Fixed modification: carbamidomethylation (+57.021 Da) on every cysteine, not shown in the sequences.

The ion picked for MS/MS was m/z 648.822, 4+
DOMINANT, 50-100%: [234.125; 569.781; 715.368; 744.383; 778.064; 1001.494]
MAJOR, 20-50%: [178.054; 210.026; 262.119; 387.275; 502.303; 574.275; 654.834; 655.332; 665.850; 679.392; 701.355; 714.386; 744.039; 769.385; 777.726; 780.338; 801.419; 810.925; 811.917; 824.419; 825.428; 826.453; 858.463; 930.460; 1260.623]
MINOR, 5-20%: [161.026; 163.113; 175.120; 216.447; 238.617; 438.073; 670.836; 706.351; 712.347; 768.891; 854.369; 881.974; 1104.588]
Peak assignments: y1 175.12, a2 234.13, b2 262.12, y3 387.28, y4 502.30, y10^2 569.78, y12^2 654.83, y12^2 iso1 655.33, y13^2 712.35, y6 714.39, y21^3 744.04, y14^2 768.89, y22^3 777.73, y22^3 iso1 778.06, y7 801.42, y15^2 825.43, y16^2 881.97, y8 930.46, y9 1001.49
Match: NFTSAGDHIIIDGLHAESPDDLVR
Certainty: 99%
Modified residues: none | Elemental formula: C112H174N32O39 | Intensity explained: 54% | Cleavages seen: 15 of 23 | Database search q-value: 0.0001

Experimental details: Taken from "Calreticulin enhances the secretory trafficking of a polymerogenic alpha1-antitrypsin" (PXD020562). Sample from Homo sapiens. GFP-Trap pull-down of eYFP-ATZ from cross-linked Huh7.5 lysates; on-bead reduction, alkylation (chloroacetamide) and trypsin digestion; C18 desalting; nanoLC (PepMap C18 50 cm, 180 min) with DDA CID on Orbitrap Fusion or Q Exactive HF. Recorded for this sample: strain: Huh7.5; material: hepatoma cells; treatment: transfected with eYFP-ATZ; extract: GFP-Trap pull-down of eYFP-ATZ. Proteolytic enzyme: trypsin. Acquired with HCD fragmentation.